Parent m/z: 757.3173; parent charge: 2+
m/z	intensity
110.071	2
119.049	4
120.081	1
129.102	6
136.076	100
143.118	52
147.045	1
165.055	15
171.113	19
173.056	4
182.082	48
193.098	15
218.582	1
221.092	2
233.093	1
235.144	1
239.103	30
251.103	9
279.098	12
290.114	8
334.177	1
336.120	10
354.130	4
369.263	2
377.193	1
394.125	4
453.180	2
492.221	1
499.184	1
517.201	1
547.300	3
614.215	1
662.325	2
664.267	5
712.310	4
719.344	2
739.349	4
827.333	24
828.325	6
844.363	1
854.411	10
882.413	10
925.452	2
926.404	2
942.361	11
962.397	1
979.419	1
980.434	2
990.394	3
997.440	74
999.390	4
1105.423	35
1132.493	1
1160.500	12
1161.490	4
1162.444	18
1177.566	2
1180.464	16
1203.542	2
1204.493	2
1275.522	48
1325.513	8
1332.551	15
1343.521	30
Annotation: 182.082 y1 | 239.103 y2 | 354.130 y3 | 1180.464 y10 | 1343.521 y11 | 171.113 b2 | 334.177 b3 | 547.300 b5 | 662.325 b6 | 719.344 b7 | 882.413 b8 | 997.440 b9 | 1160.500 b10 | 1275.522 b11 | 1332.551 b12 | 221.092 y2-H2O | 336.120 y3-H2O | 499.184 y4-H2O | 614.215 y5-H2O | 1105.423 y9-H2O | 1162.444 y10-H2O | 1325.513 y11-H2O | 143.118 a2 | 854.411 a8 | 173.056 internal DG | 251.103 internal YD-CO | 279.098 internal YD | 377.193 internal YGR | 394.125 internal DYD | 492.221 internal YGRD | 136.076 immonium Y
Proposed peptide: AVYGRDGYDYDGY [0.99]
Mods: none | Molecular formula: C68H88N16O24 | Organism: Homo sapiens | Residues whose order the peaks leave open: A1-V2, G4-R5

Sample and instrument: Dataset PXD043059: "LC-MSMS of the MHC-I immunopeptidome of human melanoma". The sample originates from Homo sapiens. Recorded for this sample: extract: MHC class I immunoprecipitated peptides. No protease digestion was performed before the peptides were measured. For these measurements the instrument was orbitrap.